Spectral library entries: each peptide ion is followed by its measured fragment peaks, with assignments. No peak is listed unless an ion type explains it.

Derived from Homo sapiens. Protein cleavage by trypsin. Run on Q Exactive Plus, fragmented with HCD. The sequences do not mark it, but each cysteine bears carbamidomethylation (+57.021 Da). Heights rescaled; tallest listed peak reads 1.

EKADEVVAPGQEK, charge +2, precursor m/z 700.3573
- Mz 558.288, rel_int 1.00, annotation y5
- Mz 129.102, rel_int 0.80, annotation y1-H2O
- Mz 240.134, rel_int 0.44, annotation b2-H2O
- Mz 629.326, rel_int 0.42, annotation y6
- Mz 416.215, rel_int 0.32, annotation a4
- Mz 728.393, rel_int 0.29, annotation y7
- Mz 258.144, rel_int 0.26, annotation b2
- Mz 147.113, rel_int 0.21, annotation y1
- Mz 1142.571, rel_int 0.19, annotation y11
- Mz 130.086, rel_int 0.17, annotation y1-NH3
- Mz 329.182, rel_int 0.15, annotation b3
- Mz 827.468, rel_int 0.14, annotation y8
- Mz 1071.532, rel_int 0.13, annotation y10
- Mz 426.198, rel_int 0.13, annotation b4-H2O
- Mz 102.055, rel_int 0.11, annotation a1
- Mz 412.183, rel_int 0.11, annotation int. PGQE
- Mz 555.237, rel_int 0.10, annotation b5-H2O
- Mz 956.508, rel_int 0.10, annotation y9
- Mz 283.140, rel_int 0.09, annotation int. PGQ
- Mz 276.155, rel_int 0.09, annotation y2
- Mz 311.171, rel_int 0.08, annotation b3-H2O
- Mz 101.071, rel_int 0.08, annotation immonium Q
- Mz 540.280, rel_int 0.07, annotation y5-H2O
- Mz 444.208, rel_int 0.07, annotation b4
- Mz 672.321, rel_int 0.07, annotation b6
- Mz 155.081, rel_int 0.06, annotation int. PG
- Mz 316.115, rel_int 0.06, annotation int. ADE
- Mz 573.251, rel_int 0.06, annotation b5
- Mz 387.187, rel_int 0.05, annotation y3-NH3
- Mz 461.236, rel_int 0.05, annotation y4
- Mz 415.183, rel_int 0.05, annotation int. ADEV
- Mz 229.118, rel_int 0.05, annotation int. EV
Confidence: almost certain

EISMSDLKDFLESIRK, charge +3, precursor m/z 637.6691
- Mz 215.139, rel_int 1.00, annotation a2
- Mz 129.102, rel_int 0.61, annotation y1-H2O
- Mz 120.081, rel_int 0.55, annotation immonium F
- Mz 1007.551, rel_int 0.45, annotation y8
- Mz 834.935, rel_int 0.41, annotation y14++
- Mz 632.372, rel_int 0.39, annotation y5
- Mz 725.897, rel_int 0.35, annotation y12++
- Mz 173.128, rel_int 0.30, annotation int. IS-CO
- Mz 503.330, rel_int 0.27, annotation y4
- Mz 312.154, rel_int 0.25, annotation b3-H2O
- Mz 147.113, rel_int 0.20, annotation y1
- Mz 892.522, rel_int 0.19, annotation y7
- Mz 201.123, rel_int 0.19, annotation int. IS
- Mz 624.869, rel_int 0.18, annotation y10++
- Mz 191.085, rel_int 0.18, annotation int. SM-CO
- Mz 104.053, rel_int 0.18, annotation immonium M
- Mz 243.134, rel_int 0.14, annotation b2
- Mz 1135.644, rel_int 0.14, annotation y9
- Mz 745.460, rel_int 0.14, annotation y6
- Mz 102.055, rel_int 0.13, annotation a1
- Mz 130.086, rel_int 0.13, annotation y1-NH3
- Mz 219.079, rel_int 0.12, annotation int. SM
- Mz 421.138, rel_int 0.10, annotation int. SMSD
- Mz 568.331, rel_int 0.10, annotation y9++
- Mz 225.122, rel_int 0.10, annotation b2-H2O
- Mz 791.421, rel_int 0.09, annotation y13++
- Mz 1001.458, rel_int 0.09, annotation b9-H2O
- Mz 682.382, rel_int 0.08, annotation y11++
- Mz 242.187, rel_int 0.07, annotation int. LK
- Mz 303.212, rel_int 0.06, annotation y2
Confidence: almost certain